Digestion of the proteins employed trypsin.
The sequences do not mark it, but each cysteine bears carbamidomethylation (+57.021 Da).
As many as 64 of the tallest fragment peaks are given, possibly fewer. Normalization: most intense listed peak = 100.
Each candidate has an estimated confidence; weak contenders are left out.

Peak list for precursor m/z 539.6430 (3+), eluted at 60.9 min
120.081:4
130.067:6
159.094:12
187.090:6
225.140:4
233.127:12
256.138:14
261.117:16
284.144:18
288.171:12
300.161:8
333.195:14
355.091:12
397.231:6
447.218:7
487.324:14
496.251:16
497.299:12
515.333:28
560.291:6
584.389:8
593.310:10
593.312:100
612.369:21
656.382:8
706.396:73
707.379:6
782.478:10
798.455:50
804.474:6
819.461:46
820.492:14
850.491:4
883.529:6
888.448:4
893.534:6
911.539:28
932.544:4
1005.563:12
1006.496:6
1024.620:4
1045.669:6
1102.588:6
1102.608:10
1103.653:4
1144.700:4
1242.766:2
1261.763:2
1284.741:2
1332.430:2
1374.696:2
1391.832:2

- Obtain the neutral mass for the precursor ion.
  1615.907 Da, the result of (m/z minus 1.00728) times 3.

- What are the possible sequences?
  KVSSLPWLLPYWK
Probability correct: 99%

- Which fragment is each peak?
  imm. W = 159.094; y(2) = 333.195; y(3) = 496.251; LPYW internal = 560.291; y(4) = 593.310; b(6) = 612.369; y(5) = 706.396; b(7) = 798.455; b(8)-H2O = 893.534; b(8) = 911.539; y(7) = 1005.563; b(9) = 1024.620; y(8) = 1102.608; b(10)-H2O = 1103.653; b(11) = 1284.741

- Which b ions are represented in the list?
  b6, b7, b8, b9 and b11.

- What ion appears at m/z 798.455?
  Identity of m/z 798.455: b(7) - the first 7 residues (KVSSLPW), charge 1+.

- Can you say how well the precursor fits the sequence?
  Using the theoretical m/z of 539.6448, one obtains an error of -3.4 ppm.

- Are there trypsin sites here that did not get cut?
  Missed cleavages: 1; C-terminal to K1.